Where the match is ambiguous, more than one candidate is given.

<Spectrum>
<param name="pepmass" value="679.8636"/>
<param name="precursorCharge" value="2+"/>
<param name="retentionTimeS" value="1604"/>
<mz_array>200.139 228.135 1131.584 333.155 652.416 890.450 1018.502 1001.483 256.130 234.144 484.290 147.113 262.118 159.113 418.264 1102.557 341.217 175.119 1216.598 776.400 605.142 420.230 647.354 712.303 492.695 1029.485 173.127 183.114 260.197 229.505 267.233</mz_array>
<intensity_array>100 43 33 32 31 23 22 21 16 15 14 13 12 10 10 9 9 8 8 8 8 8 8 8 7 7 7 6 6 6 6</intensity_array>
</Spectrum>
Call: NIIQNENLC(+57.02)IK [very high, 99%]
Modified residues: carbamidomethylation on C9
Theoretical neutral mass: 1357.7024 Da
Error: +7.5 ppm
Matched intensity: 57%
Bond coverage: 8 of 10
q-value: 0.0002
Order not fixed by the main ion series: N1-I2, N7-L8
Fragment assignments: {"y1+": 147.113, "y2+": 260.197, "y3+": 420.230, "y5+": 647.354, "y6+": 776.400, "y7+": 890.450, "y8+": 1018.502, "y9+": 1131.584, "b2+": 228.135, "b3+": 341.217, "y8-NH3+": 1001.483, "a2+": 200.139}

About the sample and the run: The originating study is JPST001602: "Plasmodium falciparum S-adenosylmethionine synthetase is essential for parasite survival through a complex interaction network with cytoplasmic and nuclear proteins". Sample conditions: organism: Plasmodium falciparum; strain: NF54; extract: streptavidin pull-down of biotinylated proteins; method: nanoLC-MS/MS Orbitrap Exploris 480 DDA positive mode. Protease used: trypsin. Note that fragmentation was by HCD.